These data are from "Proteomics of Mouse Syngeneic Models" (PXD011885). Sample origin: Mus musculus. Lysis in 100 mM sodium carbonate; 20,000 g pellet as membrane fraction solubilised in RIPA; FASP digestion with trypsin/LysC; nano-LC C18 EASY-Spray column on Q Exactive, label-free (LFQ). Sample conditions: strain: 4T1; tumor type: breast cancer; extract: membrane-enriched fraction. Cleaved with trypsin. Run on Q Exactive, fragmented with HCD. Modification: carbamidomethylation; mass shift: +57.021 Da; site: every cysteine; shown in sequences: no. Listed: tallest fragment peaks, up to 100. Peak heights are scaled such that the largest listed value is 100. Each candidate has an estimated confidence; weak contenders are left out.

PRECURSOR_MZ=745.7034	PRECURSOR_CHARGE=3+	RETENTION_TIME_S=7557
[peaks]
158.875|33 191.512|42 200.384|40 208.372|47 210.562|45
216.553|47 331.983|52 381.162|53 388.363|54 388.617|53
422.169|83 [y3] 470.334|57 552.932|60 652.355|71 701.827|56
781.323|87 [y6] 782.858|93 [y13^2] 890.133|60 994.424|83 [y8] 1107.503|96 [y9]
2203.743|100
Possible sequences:
* TALSIGGAPCTVLNVMLDCDK (probable)
Theoretical neutral mass: 2234.0745 Da; Mass error: +6.2 ppm; Share of listed intensity explained: 34%; Cleavages seen: 5 of 20; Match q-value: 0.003; Protein's organism: Mus musculus; Stretches of unproven order: T1-A8, P9-V12, N14-V15, M16-D18, C19-K21